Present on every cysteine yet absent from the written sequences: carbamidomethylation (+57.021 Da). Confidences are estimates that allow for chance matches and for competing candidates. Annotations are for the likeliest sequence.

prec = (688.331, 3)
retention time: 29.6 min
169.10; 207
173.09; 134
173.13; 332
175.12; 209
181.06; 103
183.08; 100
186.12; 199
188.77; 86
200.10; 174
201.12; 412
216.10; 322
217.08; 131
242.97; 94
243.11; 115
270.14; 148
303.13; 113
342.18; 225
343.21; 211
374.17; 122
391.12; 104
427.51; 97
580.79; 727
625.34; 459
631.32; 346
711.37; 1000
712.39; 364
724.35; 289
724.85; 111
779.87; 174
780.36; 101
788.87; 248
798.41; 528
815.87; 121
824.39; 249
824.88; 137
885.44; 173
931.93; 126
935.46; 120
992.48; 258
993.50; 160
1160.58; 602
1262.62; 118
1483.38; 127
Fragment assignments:
internal-PA	169.10
a2	173.13
y1	175.12
internal-QA	200.10
b2	201.12
internal-SQ	216.10
internal-DT	217.08
b3-18	270.14
internal-SSQ	303.13
y3	343.21
internal-SSQA	374.17
y12^2+	580.79
y13^2+	631.32
y7	711.37
y15^2+	724.35
y16-18^2+	779.87
y16-17^2+	780.36
y16^2+	788.87
y8	798.41
y17-17^2+	815.87
y17^2+	824.39
y19^2+	931.93
y9	935.46
y10	992.48
y12	1160.58
Hits:
* ISSQAEADTPAGHSPEAAPAR: almost certain
Elemental formula: C85H135N27O33; Explained intensity: 71%; Cleavages seen: 12 of 20; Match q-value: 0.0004; Species: Cupriavidus metallidurans; Neutral mass: 2061.971 Da; Peptide ends: one end was not made by the enzyme; Stretches of unproven order: I1-S2, S3-Q4, A7-D8, P10-A11, P15-A18, P19-A20

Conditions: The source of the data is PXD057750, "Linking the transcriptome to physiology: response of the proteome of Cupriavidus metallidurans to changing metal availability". Sample: Cupriavidus metallidurans CH34. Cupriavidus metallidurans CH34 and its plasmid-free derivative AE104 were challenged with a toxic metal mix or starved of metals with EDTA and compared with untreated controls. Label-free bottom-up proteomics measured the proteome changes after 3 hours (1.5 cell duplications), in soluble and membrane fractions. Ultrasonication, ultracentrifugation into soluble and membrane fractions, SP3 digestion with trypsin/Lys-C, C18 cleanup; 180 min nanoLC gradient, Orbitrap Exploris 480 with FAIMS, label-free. The sample: medium: Tris-buffered mineral salt medium with sodium gluconate. The protease here was trypsin. Fragmentation: HCD; instrument: Orbitrap Exploris 480.